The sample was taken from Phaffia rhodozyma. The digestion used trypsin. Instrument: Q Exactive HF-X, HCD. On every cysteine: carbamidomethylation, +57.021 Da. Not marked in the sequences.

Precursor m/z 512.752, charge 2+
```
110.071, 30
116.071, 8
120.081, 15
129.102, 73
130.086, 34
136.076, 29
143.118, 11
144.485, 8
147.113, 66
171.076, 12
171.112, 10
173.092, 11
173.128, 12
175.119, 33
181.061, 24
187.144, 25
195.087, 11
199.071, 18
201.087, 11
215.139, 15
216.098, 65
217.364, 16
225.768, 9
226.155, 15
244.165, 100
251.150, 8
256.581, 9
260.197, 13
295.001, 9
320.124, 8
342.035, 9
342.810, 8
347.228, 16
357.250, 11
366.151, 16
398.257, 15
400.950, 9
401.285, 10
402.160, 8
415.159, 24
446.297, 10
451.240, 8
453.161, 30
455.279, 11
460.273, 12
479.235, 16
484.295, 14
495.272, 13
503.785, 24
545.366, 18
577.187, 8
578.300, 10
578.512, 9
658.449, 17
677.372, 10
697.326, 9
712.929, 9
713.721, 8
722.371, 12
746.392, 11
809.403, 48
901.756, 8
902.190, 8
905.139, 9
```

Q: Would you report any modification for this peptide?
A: Modifications to report: none.

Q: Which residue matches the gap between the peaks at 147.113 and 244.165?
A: Gap of 97.052 observed, consistent with residue mass 97.053 for proline (P).

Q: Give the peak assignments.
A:
147.113  y1
244.165  y2
357.250  y3
722.371  y6
809.403  y7
216.098  b2
129.102  y1-H2O
130.086  y1-NH3
226.155  y2-H2O
199.071  b2-NH3
453.161  int. SSYD
136.076  Imm-Y

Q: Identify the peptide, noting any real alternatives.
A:
1. SQSSYDIPK | confident, 99%
Probably co-isolated: NGGHIVVSIK (2+, m/z 512.30): y2 260.197, y3 347.228, b4 366.151, y4 446.297, b5 479.235, y5 545.366, b6 578.300, y6 658.449, b7 677.372